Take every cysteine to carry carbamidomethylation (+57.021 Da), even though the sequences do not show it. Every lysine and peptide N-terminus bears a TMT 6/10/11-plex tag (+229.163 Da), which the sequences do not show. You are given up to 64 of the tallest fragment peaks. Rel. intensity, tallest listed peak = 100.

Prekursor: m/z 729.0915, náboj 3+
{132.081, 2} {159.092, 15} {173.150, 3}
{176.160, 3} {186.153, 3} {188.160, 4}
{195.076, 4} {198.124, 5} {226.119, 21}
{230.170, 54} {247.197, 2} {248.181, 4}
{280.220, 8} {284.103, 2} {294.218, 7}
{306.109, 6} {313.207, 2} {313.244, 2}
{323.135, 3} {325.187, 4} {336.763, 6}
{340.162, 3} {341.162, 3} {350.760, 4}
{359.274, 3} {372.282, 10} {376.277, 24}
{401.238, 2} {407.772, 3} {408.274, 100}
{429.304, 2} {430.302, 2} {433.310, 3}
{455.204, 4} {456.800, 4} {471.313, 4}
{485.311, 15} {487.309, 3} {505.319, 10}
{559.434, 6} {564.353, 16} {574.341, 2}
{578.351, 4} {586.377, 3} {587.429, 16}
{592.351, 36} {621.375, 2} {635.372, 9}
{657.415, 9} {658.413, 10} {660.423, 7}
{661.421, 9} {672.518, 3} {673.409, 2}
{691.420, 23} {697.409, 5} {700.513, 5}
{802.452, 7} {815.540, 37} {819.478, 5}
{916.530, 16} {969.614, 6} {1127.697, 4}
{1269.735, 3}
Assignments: 376.277: y1 +K, 505.319: y2 +E, 592.351: y3 +S, 691.420: y4 +V, 819.478: y5 +Q, 916.530: y6 +P, 587.429: b1 +K, 294.218: b1 2+, 700.513: b2 +L, 350.760: b2 2+, 815.540: b3 +D, 408.274: b3 2+, 456.800: b4 2+ +P, 969.614: b5 +G, 485.311: b5 2+, 578.351: b6 2+ +W, 1269.735: b7 +N, 635.372: b7 2+, 487.309: y2-H2O, 574.341: y3-H2O, 673.409: y4-H2O, 802.452: y5-NH3, 401.238: y5-H2O 2+, 559.434: a1, 672.518: a2, 198.124: int. PQ-CO, 226.119: int. PQ, 325.187: int. PQV, 340.162: int. NPQ, 341.162: int. PGW, 455.204: int. PGWN, 159.092: imm. W, 230.170: whole tag
First choice: KLDPGWNPQVSEK [confident]
PTMs: only the fixed ones
Precursor mass error: +0.7 ppm
Cleavages seen: 12 of 12
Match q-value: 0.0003
Protein's organism: Rattus norvegicus
Measured neutral mass: 2184.253 Da

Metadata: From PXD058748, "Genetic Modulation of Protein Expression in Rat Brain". Derived from Rattus norvegicus. Sample conditions: material: whole brain. Cleaved with trypsin. The fragmentation method was HCD, and the measurements were made on Orbitrap Fusion.